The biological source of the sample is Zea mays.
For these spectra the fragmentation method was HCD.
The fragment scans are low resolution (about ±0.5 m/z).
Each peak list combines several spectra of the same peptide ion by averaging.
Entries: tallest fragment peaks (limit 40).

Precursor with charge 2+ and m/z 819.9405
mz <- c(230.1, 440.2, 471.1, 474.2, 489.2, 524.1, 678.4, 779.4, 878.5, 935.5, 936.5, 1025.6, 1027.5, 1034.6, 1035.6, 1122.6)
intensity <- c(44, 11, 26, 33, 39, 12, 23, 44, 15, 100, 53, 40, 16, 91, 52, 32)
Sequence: EFNDVVGVTGFILTK (strong)
Molecular formula: C76H119N17O23
Share of listed intensity explained: 80%
Order not shown by the fragments: E1-V5, G10-F11, I12-K15
Peaks accounted for:
mz,ion
230.1,y2-H2O
440.2,y8^2
474.2,y4
489.2,b4-NH3
678.4,y6
779.4,y7
878.5,y8
935.5,y9
936.5,y9 isotope
1034.6,y10
1035.6,y10 isotope